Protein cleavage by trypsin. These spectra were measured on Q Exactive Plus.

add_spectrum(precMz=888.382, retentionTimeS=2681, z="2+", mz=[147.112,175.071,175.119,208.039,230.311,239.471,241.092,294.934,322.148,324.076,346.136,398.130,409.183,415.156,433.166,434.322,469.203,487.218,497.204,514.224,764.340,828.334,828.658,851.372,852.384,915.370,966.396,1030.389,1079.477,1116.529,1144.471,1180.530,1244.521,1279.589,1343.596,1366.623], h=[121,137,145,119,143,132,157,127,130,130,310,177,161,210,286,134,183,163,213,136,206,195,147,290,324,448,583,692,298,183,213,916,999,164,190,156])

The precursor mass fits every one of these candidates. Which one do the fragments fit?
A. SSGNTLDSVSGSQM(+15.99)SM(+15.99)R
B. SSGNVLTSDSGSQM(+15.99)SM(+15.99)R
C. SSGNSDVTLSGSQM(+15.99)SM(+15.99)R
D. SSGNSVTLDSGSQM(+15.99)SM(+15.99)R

Answer: D
Compare the matched b and y ions: 7 for A, 8 for B, 9 for C and 11 for D.

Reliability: 99%
Peak assignments: 1244.521 y11, 1180.530 y11-CH4SO, 1030.389 y9, 966.396 y9-CH4SO, 915.370 y8, 346.136 b4, 1079.477 y10-CH4SO, 851.372 y8-CH4SO, 433.166 b5, 415.156 b5-H2O, 764.340 y7-CH4SO, 828.334 y7, 1343.596 y12, 1279.589 y12-CH4SO, 409.183 y3, 1366.623 y13-CH4SO, 175.119 y1, 175.071 b2, 514.224 b6-H2O, 322.148 y2